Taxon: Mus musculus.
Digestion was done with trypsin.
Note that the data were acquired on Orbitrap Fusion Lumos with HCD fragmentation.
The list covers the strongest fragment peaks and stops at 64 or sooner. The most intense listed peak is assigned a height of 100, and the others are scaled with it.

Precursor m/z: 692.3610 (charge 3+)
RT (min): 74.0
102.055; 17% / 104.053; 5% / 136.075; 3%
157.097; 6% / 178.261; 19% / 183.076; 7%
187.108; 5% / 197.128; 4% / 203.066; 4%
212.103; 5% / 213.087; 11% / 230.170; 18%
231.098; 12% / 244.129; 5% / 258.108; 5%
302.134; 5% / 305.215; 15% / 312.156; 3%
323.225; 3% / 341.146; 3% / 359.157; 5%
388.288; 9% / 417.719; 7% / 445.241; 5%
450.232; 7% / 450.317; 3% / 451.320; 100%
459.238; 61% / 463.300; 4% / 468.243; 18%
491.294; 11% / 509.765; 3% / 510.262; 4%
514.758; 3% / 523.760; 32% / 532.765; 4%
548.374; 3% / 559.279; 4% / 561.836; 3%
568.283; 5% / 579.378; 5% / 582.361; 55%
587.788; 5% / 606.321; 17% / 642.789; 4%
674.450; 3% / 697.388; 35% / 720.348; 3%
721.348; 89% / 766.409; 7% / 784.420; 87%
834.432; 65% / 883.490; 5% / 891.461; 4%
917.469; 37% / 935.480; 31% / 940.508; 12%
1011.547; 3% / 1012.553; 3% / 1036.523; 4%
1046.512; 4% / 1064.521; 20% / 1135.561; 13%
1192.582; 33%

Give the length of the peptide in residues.
Length: 13 residues.

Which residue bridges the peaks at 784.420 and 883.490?
The distance between the peaks is 99.070, which fits the residue mass of valine (V), 99.068.

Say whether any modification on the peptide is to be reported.
The answer is yes: a TMTpro tag on the N-terminus and a TMTpro tag on K13.

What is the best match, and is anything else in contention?
[TMTpro]-WDDLTEAGVSDMK[TMTpro] (firm)

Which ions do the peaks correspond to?
451.320: y1 | 721.348: b3 | 784.420: y4 | 834.432: b4 | 582.361: y2 | 917.469: b5-H2O | 697.388: y3 | 1192.582: b8 | 935.480: b5 | 1064.521: b6 | 606.321: b2 | 102.055: imm E | 305.215: intact tag | 1135.561: b7 | 940.508: y6 | 231.098: int(TE) | 213.087: int(TE-H2O) | 491.294: b1 | 766.409: y4-H2O | 157.097: int(GV) | 359.157: int(TEAG) | 187.108: int(VS) | 883.490: y5 | 244.129: int(GVS) | 104.053: imm M | 302.134: int(TEA) | 258.108: int(EAG) | 463.300: a1 | 1046.512: b6-H2O | 203.066: int(SD) | 1036.523: a6 | 1012.553: y7 13C | 1011.547: y7